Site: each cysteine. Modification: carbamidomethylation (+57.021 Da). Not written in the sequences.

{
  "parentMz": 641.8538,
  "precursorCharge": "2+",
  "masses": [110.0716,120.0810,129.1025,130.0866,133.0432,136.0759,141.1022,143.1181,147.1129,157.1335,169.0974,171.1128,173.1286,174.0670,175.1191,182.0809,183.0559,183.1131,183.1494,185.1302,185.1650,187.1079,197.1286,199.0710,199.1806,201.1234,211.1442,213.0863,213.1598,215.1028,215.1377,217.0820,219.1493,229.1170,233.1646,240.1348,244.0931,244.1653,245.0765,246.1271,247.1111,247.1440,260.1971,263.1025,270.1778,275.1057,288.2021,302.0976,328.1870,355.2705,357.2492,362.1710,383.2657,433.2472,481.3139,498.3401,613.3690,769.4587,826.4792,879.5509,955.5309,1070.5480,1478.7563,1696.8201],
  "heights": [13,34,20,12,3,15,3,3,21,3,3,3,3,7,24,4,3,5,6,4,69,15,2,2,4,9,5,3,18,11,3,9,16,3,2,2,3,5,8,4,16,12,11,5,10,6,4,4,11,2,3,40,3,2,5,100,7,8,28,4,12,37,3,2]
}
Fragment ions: 498.3401 (y(4)), 185.1650 (a(2)), 1070.5480 (y(10)), 826.4792 (y(8)), 175.1191 (y(1)), 213.1598 (b(2)), 187.1079 (int(VD-CO)), 328.1870 (b(3)), 215.1028 (int(VD)), 217.0820 (int(DE-CO)), 769.4587 (y(7)), 245.0765 (int(DE)), 613.3690 (y(5)), 183.1494 (int(PL-CO)), 481.3139 (y(4)-NH3), 211.1442 (int(PL)), 288.2021 (y(2)), 302.0976 (int(DEG)), 213.0863 (int(DP)), 244.0931 (int(EGG))
Possible sequences:
- LVDEGGVDPLLR (confident)
PTMs: none; Formula: C56H95N15O19; Theoretical neutral mass: 1281.6929 Da; Error: +0.1 ppm; Intensity explained: 52%; Bonds covered: 8 of 11; Measured neutral mass: 1281.693 Da; Order not shown by the fragments: L1-V2, G6-V7, P9-L10

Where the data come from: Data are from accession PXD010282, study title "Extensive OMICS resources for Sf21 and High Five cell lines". The study covers Spodoptera frugiperda and Trichoplusia ni. Enzyme used for proteolysis: trypsin. Peaks come from MaxQuant's processed lists, in which most multiply charged fragments are given as 1+.